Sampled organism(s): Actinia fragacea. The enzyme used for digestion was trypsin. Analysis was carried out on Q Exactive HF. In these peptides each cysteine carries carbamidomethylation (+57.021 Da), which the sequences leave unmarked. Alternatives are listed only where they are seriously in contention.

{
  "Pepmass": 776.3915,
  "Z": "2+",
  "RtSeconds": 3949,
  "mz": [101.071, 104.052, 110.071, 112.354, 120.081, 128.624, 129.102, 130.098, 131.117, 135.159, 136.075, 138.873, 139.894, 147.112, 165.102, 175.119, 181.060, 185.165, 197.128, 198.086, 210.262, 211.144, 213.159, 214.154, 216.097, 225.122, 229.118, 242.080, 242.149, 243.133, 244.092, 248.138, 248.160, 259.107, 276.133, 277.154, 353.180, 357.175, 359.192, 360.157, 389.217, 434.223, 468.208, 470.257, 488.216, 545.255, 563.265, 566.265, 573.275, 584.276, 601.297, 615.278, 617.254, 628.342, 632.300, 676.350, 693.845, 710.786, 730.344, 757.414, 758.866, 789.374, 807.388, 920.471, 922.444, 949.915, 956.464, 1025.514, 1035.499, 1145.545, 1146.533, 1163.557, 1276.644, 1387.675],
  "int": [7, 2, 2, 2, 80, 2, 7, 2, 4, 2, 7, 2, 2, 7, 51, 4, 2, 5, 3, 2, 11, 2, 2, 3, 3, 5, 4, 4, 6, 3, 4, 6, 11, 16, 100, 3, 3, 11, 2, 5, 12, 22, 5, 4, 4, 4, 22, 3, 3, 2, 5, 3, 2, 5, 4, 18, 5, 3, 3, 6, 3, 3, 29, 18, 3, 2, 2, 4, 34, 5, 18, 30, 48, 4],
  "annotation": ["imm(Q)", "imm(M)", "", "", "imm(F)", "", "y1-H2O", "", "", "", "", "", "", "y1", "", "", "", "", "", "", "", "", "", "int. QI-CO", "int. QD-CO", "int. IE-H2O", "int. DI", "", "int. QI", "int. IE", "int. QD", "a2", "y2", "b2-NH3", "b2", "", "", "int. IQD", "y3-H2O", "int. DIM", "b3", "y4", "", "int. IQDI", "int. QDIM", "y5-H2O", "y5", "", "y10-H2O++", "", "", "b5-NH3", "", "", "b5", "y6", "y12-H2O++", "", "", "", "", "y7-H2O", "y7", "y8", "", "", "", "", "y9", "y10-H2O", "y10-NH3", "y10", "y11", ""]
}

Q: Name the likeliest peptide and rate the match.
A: FQIQDIMIEGETK, 99%

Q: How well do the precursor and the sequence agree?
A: Error +2.2 ppm vs. calculated m/z 776.3898.

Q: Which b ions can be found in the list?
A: b2, b3 and b5.